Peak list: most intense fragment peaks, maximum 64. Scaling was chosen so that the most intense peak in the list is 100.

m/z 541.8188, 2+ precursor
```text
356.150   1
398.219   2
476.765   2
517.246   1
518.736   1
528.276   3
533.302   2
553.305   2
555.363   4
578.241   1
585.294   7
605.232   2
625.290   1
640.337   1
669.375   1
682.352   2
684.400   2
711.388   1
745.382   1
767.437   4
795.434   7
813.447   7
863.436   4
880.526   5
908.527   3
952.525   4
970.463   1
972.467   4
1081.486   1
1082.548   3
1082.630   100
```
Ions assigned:
555.363  y5
684.400  y6
813.447  y7
528.276  b4
585.294  b5
682.352  b6
795.434  b7
398.219  b7 2+
908.527  b8
952.525  y8-NH3
476.765  y8-NH3 2+
767.437  a7
880.526  a8
533.302  parent-NH3 2+
1082.630  parent
Sequences that fit:
1. LREEGPIIR (99%)
PTMs: none; Formula: C47H83N15O14; Calculated monoisotopic mass: 1081.6244 Da; Precursor mass error: -1.2 ppm; Matched intensity: 85%; Backbone bonds with an ion: 7 of 8; Observed mass: 1081.623 Da; Order not shown by the fragments: L1-R2

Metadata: The biological material was derived from Mus musculus. Sample details: material: bone marrow myeloma cells; treatment: immunoprecipitation with anti-YBX1 antibody; extract: YBX1 immunoprecipitate, in-gel trypsin digest. Enzyme used for proteolysis: trypsin. Acquisition: CID on Q Exactive HF.